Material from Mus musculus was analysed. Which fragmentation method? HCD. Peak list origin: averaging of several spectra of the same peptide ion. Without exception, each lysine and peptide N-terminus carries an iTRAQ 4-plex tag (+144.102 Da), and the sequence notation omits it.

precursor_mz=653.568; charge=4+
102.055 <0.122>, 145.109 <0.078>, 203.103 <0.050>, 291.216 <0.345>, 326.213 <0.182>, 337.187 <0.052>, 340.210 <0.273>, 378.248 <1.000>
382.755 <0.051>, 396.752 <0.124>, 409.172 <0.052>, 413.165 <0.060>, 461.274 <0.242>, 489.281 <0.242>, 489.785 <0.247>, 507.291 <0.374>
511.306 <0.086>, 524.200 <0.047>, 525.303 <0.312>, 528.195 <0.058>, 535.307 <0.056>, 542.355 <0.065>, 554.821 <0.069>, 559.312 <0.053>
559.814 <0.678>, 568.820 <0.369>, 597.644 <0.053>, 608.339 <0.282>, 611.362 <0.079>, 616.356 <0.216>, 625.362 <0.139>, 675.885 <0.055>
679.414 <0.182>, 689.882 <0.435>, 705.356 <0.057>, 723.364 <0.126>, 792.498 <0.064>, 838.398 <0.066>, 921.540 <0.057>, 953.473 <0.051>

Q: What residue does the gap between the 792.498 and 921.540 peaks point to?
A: The two peaks differ by 129.042; this matches glutamate (E), residue mass 129.043.

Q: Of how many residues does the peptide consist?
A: 20 residues.

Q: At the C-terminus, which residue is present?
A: Lysine, K.

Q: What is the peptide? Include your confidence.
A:
#1 RQLHIEGASLELS(ph)DDDTESK 98%

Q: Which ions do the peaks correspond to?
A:
y2+ 378.248
b9-H2O++ 559.814
b11++ 689.882
y3+ 507.291
b9++ 568.820
y1+ 291.216
b8++ 525.303
y4+ 608.339
b4++ 340.210
b7++ 489.785
b6++ 461.274
y3-H2O+ 489.281
b10-H2O++ 616.356
b4+ 679.414
b10++ 625.362
y5+ 723.364
b5++ 396.752
immonium E 102.055
whole tag 145.109
y6+ 838.398
b3+ 542.355
b5+ 792.498
b6+ 921.540
y5-H2O+ 705.356
b16-H3PO4++ 953.473